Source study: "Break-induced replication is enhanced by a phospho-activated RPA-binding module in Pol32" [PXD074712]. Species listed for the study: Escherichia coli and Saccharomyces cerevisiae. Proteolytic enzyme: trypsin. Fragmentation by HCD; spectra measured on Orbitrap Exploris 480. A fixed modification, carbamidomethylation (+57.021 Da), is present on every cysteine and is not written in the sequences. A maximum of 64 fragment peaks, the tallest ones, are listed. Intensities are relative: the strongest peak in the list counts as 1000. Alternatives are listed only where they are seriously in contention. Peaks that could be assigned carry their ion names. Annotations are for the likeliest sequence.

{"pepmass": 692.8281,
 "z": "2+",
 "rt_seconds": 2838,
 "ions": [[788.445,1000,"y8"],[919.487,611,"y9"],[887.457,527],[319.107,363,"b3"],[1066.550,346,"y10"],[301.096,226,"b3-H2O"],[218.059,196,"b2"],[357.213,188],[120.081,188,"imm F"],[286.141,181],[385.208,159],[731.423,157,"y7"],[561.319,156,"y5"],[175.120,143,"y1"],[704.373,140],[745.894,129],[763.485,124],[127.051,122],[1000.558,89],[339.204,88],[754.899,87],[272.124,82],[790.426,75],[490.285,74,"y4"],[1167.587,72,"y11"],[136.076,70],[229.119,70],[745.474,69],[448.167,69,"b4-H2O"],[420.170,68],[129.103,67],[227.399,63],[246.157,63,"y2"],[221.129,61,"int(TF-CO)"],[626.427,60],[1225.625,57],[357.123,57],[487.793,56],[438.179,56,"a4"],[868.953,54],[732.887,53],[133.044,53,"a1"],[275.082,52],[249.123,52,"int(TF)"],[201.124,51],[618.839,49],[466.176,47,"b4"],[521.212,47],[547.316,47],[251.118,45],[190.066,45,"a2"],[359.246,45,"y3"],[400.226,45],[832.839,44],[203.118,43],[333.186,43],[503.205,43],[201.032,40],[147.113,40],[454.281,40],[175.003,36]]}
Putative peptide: CGTFMGGLAMLAR (almost certain)
PTMs: only the fixed ones; Calculated mass: 1383.6461 Da; Error: -3.2 ppm; Share of listed intensity explained: 54%; Bond coverage: 10 of 12; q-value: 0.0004; From protein: UDP-N-acetylmuramate--L-alanyl-gamma-D-glutamyl-meso-2,6-diaminoheptandioate ligase (mpl, P37773); Location: 9-21